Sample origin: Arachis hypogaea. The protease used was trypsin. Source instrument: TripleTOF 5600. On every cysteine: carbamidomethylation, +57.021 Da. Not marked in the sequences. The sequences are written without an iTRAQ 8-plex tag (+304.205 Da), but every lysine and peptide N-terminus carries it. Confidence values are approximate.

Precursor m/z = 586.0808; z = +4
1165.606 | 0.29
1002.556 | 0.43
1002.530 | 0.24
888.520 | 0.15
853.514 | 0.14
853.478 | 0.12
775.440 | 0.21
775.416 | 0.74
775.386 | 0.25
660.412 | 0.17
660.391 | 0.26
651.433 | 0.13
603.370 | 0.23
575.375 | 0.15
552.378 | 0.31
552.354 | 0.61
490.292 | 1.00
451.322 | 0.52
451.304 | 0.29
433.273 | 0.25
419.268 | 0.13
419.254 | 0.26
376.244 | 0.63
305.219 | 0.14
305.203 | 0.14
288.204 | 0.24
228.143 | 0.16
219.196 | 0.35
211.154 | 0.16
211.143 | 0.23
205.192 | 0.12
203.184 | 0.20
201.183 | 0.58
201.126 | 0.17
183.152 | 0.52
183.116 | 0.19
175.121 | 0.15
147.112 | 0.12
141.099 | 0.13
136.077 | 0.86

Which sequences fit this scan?
AGGLGDLNYPLISDVTK
Confidence in the match: 99%
Competing matches: none

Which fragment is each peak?
y(1) at 451.322; y(2) at 552.354; y(3) at 651.433; y(5) at 853.478; b(1) at 376.244; b(2) at 433.273; b(3) at 490.292; b(4) at 603.370; b(5) at 660.391; b(6) at 775.416; b(7) at 888.520; b(8) at 1002.556; b(9) at 1165.606; y(11)-NH3++ at 775.440; a(4) at 575.375; int. PL at 211.143; Imm-Y at 136.077

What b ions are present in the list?
b1, b2, b3, b4, b5, b6, b7, b8 and b9.

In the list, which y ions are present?
y1, y2, y3 and y5.

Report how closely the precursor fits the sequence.
The calculated value is m/z 586.0860, and the resulting error is -8.9 ppm.